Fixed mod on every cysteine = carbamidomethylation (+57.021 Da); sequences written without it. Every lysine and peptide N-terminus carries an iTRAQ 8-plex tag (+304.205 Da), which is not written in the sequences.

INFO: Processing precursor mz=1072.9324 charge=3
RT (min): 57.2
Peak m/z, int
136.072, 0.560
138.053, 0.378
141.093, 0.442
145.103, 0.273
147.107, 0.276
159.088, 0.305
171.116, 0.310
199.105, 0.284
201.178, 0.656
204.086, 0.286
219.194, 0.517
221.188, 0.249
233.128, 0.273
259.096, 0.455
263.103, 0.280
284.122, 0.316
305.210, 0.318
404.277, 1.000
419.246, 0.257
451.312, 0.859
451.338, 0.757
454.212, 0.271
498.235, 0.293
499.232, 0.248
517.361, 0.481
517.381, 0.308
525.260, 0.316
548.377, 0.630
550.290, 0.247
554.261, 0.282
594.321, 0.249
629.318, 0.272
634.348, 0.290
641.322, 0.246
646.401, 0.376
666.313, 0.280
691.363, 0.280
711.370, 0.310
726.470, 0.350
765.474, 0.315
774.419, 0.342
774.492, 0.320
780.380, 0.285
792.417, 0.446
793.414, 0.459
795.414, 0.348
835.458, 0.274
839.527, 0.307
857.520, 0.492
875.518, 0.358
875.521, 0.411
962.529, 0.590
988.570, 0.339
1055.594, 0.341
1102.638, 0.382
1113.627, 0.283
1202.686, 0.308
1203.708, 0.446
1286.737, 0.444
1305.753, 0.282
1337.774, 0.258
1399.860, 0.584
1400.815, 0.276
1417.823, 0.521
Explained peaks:
ion	m/z
b1	404.277
y1	451.312
b10	1417.823
b5-H2O	857.520
b2	517.361
b8	1203.708
b9-H2O	1286.737
b7	1102.638
b3	646.401
b5	875.518
cleaved tag	305.210
int PEG	284.122
y7	1202.686
y4	839.527
y6-H2O	1113.627
b10-NH3	1400.815
Ranking:
1. VIEQTLNTTIPEGSQVAEYLFQK	80%
2. VIEQTLNTTIPEGSQVAQYLFQK with an M+1 precursor	10%
Another sequence also explains some of the peaks.
Measured neutral mass: 3215.775 Da

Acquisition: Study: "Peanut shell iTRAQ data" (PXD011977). This one is from Arachis hypogaea. Recorded for this sample: run type: fraction series; material: shell; extract: high-pH reversed-phase peptide fraction; itraq channels: mixed treatment conditions. Protein cleavage by trypsin. Run on TripleTOF 5600.